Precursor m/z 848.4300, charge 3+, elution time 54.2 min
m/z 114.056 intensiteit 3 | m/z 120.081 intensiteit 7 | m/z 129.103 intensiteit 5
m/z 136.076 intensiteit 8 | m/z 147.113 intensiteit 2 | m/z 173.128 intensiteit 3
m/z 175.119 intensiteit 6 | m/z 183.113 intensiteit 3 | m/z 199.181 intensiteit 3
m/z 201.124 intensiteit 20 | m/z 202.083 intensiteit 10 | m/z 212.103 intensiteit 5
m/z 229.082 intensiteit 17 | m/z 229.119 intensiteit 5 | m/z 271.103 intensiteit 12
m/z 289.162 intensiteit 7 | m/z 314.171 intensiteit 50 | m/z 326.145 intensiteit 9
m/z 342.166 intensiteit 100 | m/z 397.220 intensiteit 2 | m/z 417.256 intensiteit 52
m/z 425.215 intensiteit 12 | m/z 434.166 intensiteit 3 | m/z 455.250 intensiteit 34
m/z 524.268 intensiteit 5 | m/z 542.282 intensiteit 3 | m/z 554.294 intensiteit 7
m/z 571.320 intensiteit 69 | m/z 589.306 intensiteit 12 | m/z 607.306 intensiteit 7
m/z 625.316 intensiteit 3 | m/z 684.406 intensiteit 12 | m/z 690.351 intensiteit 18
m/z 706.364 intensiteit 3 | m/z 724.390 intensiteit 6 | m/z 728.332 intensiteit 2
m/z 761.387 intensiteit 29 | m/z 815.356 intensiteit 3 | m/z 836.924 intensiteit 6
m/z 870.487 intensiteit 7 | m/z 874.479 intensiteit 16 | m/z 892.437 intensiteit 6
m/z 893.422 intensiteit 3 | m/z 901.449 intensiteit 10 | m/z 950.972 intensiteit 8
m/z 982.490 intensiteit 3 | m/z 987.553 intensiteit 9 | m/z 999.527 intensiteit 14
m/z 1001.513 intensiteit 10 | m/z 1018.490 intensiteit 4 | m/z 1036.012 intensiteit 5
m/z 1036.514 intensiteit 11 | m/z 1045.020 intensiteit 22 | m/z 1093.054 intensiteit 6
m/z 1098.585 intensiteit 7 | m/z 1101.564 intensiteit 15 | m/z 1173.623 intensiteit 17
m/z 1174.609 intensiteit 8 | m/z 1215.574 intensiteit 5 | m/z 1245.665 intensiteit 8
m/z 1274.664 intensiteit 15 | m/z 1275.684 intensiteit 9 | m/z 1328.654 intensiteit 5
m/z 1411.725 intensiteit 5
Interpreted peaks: 175.12 y1 | 289.16 y3 | 417.26 y4 | 589.31 y6 | 690.35 y7 | 761.39 y8 | 874.48 y9 | 987.55 y10 | 1173.62 y12 | 1274.66 y13 | 1411.73 y14 | 706.36 y14++ | 836.92 y16++ | 901.45 y17++ | 950.97 y18++ | 1001.51 y19++ | 1045.02 y20++ | 1101.56 y21++ | 114.06 b1 | 229.08 b2 | 342.17 b3 | 455.25 b4 | 542.28 b5 | 1098.59 y11-H2O | 892.44 y17-H2O++ | 1036.01 y20-H2O++ | 1036.51 y20-NH3++ | 1093.05 y21-NH3++ | 524.27 b5-H2O | 625.32 b6-H2O | 724.39 b7-H2O | 314.17 a3 | 173.13 int(IS-CO) | 183.11 int(IS-H2O) | 201.12 int(IS) | 229.12 int(DI) | 120.08 immonium F
Sequence: [Acetyl]-ADIISTVEFNHTGELLATGDKGGR
Conf.: 0.99
Neutral mass: 2542.268 Da

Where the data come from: Sample origin: Homo sapiens. Frag. method: HCD.